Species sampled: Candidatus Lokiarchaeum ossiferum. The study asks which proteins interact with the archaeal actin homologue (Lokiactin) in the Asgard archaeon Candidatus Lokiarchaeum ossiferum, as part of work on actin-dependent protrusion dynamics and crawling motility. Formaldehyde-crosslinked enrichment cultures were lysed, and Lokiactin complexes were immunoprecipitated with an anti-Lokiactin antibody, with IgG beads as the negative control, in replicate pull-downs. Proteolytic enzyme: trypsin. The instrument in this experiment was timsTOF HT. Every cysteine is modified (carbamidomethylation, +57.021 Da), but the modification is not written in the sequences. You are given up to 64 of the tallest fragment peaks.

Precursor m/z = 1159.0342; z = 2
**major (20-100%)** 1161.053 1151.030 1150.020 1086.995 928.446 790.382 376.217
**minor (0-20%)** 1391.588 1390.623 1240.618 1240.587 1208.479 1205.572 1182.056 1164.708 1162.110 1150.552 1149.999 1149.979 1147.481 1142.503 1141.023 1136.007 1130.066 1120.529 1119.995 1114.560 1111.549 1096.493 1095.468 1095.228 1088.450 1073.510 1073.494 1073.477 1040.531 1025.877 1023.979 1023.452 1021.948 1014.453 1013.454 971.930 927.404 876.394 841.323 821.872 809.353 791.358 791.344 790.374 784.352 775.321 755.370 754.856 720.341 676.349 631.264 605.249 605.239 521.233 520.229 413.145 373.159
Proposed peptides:
#1 DVFTCSVMHEALHNHYTQK - high
Modified residues: only the fixed ones | Intensity explained: 23% | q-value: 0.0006 | Specificity: one end was not made by the enzyme | Order taken from the database: D1-V7, M8-H9, H15-Y16, Q18-K19
Peaks accounted for:
| m/z | ion |
|---|---|
| 1150.020 | precursor-H2O²⁺ |
| 790.382 | y6 |
| 376.217 | y3 |
| 1111.549 | y9 |
| 676.349 | y5 |
| 605.239 | b5-H2O |
| 754.856 | y12²⁺ |
| 1021.948 | b17²⁺ |
| 1040.531 | y8 |
| 1390.623 | b12 |
| 809.353 | b7 |
| 791.344 | b7-H2O |
| 1240.618 | y10 |